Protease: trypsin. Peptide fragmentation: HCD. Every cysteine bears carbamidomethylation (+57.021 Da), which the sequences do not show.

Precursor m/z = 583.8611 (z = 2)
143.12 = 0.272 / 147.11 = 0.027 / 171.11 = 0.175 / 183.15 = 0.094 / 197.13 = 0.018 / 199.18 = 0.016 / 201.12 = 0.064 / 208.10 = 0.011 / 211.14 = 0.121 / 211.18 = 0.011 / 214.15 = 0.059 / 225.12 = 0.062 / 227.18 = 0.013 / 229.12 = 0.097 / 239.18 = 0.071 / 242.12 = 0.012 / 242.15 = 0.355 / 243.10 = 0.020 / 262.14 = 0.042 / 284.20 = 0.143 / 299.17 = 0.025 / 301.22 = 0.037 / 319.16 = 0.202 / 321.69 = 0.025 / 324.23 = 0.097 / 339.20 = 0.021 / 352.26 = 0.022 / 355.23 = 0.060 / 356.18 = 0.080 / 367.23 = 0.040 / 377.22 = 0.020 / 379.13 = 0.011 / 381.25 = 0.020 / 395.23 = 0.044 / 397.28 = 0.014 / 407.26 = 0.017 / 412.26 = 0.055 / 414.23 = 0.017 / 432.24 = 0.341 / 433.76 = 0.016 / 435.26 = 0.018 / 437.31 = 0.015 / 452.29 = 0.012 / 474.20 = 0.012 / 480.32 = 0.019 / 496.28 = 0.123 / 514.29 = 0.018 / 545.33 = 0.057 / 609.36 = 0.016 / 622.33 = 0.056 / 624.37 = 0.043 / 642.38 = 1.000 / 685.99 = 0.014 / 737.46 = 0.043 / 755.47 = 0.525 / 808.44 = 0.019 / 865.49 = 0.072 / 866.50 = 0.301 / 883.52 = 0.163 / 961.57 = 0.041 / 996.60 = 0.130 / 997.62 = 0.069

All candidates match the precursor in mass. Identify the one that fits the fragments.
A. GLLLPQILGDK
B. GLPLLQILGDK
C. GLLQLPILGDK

Best fit: C
Matching b and y ions: 10 for A, 8 for B and 13 for C.

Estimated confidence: confident
Peaks accounted for:
m/z 642.38: y6
m/z 755.47: y7
m/z 242.15: LQ internal
m/z 432.24: y4
m/z 866.50: y8-NH3
m/z 143.12: a2
m/z 319.16: y3
m/z 171.11: b2
m/z 883.52: y8
m/z 284.20: b3
m/z 996.60: y9
m/z 496.28: PILGD internal
m/z 211.14: LP internal
m/z 324.23: LPI internal
m/z 183.15: LP-CO internal
m/z 355.23: LLQ internal
m/z 214.15: LQ-CO internal
m/z 545.33: y5
m/z 412.26: b4
m/z 395.23: b4-NH3
m/z 737.46: y7-H2O
m/z 624.37: y6-H2O
m/z 262.14: y2
m/z 147.11: y1
m/z 321.69: y6 2+
m/z 339.20: QLP internal
m/z 381.25: PILG internal
m/z 414.23: y4-H2O
m/z 199.18: LL-CO internal
m/z 437.31: LPIL internal
m/z 227.18: LL internal
m/z 452.29: LQLP internal